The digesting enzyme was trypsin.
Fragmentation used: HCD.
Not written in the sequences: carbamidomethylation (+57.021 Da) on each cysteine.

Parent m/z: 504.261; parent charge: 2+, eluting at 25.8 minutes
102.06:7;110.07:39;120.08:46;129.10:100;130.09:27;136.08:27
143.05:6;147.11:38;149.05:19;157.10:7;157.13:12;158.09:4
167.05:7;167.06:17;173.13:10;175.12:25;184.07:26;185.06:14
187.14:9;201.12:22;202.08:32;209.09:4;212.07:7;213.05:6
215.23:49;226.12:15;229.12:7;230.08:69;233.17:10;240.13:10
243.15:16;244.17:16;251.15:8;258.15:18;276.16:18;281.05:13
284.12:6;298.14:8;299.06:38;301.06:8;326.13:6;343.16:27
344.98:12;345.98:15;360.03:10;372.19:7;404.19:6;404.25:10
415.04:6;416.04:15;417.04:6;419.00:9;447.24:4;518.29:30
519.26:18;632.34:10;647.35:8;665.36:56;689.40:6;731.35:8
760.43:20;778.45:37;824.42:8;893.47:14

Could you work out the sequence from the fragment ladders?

For precursor m/z 504.261 and charge 2+: neutral mass 1006.507 Da.

y ions read from the C-terminal end; the starting point is water plus a proton (19.018):
y1 147.11: +128.09 = K
y2 276.16: +129.05 = E
y3 404.25: +128.09 = K
y4 518.29: +114.04 = N
y5 665.36: +147.07 = F
y6 778.45: +113.09 = L/I
y7 893.47: +115.02 = D
From the final y ion to the whole peptide (MH+): 114.04 = N

In the b series, reading runs from the N-terminus and begins at a proton (1.007):
b2 230.08: +229.07 = a mass that would fit D + N
b3 343.16: +113.08 = L/I

The assignment is NDLFNKEK, and calculation gives its mass as 1006.508 Da. These steps cannot tell L from I.

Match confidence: high
Identified fragments:
m/z 147.11: y1
m/z 276.16: y2
m/z 404.25: y3
m/z 518.29: y4
m/z 665.36: y5
m/z 778.45: y6
m/z 893.47: y7
m/z 447.24: y7++
m/z 230.08: b2
m/z 343.16: b3
m/z 129.10: y1-H2O
m/z 130.09: y1-NH3
m/z 258.15: y2-H2O
m/z 647.35: y5-H2O
m/z 760.43: y6-H2O
m/z 212.07: b2-H2O
m/z 213.05: b2-NH3
m/z 326.13: b3-NH3
m/z 202.08: a2
m/z 201.12: internal-DL-CO
m/z 229.12: internal-DL
m/z 243.15: internal-NK
m/z 372.19: internal-NKE
m/z 519.26: internal-FNKE
m/z 102.06: imm. E
m/z 120.08: imm. F